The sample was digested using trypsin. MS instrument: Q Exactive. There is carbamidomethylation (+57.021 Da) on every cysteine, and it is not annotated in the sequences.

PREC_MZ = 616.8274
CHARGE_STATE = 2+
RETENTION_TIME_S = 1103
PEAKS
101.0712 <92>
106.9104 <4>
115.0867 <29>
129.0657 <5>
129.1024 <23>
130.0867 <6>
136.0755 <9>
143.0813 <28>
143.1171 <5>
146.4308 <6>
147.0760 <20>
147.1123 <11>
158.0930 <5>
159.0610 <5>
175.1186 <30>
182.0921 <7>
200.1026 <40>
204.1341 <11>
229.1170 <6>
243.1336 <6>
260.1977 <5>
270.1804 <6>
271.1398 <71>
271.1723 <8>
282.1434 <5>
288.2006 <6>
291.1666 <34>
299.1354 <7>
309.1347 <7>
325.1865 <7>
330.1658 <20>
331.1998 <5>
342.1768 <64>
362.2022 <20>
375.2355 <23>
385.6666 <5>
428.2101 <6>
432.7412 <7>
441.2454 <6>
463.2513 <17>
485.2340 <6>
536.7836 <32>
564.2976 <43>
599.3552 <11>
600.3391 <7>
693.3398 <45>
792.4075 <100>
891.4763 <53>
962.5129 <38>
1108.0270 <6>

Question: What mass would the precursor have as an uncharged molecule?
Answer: 1231.640 Da, the result of (m/z minus 1.00728) times 2.

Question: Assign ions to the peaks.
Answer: immonium Q (101.07) | a2 (115.09) | y1-18 (129.10) | y1-17 (130.09) | b2 (143.08) | y1 (147.11) | AQ internal (200.10) | y2 (204.13) | VE internal (229.12) | AVV internal (270.18) | b3 (271.14) | y3 (291.17) | VET internal (330.17) | b4 (342.18) | y4 (362.20) | b5 (441.25) | y5 (463.25) | y11-18(2+) (536.78) | y6 (564.30) | y7 (693.34) | y8 (792.41) | y9 (891.48) | y10 (962.51)

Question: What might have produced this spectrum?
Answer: AAQAVVETTASGK
Assignment confidence: 0.99

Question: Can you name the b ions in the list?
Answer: b2, b3, b4 and b5.

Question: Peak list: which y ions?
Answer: y1, y2, y3, y4, y5, y6, y7, y8, y9 and y10.

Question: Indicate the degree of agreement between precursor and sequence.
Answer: Calculation gives m/z 616.8277, hence an error of -0.5 ppm.

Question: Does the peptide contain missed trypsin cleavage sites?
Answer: None were missed.